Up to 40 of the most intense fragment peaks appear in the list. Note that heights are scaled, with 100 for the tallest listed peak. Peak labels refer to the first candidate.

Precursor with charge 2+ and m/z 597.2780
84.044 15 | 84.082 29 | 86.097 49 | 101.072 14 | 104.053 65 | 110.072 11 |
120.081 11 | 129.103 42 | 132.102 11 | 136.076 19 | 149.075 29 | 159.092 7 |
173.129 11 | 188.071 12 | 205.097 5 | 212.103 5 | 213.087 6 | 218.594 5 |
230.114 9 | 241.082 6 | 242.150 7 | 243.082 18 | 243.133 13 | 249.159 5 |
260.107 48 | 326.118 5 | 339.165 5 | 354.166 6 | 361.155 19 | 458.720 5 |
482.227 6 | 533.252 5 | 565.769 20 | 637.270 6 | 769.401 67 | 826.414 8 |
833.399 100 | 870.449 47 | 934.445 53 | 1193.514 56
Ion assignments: 205.097 is y1, 637.270 is y4, 833.399 is y6, 934.445 is y7, 260.107 is b2, 361.155 is b3, 769.401 is y6-CH4SO, 870.449 is y7-CH4SO, 458.720 is y7-H2O++, 243.082 is b2-NH3, 84.044 is Imm-E-H2O, 101.072 is Imm-Q, 104.053 is Imm-M, 159.092 is Imm-W
Possible peptides:
1. MQTPVRM(ox)EW (prob. 99%)
Modifications: oxidation on M7
Error: +3.8 ppm
Protein: General transcription factor 3C polypeptide 4 (GTF3C4, Q9UKN8)
Residues: 245-253
Species: Homo sapiens
Neutral mass: 1192.541 Da
Residues whose order the peaks leave open: M1-Q2, P4-V5, R6-E8

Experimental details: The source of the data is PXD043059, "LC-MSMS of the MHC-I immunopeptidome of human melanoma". Sample source (organism): Homo sapiens. Conditions of this sample: extract: MHC class I immunoprecipitated peptides. Digestion: none; peptides measured without protease treatment. Run on orbitrap.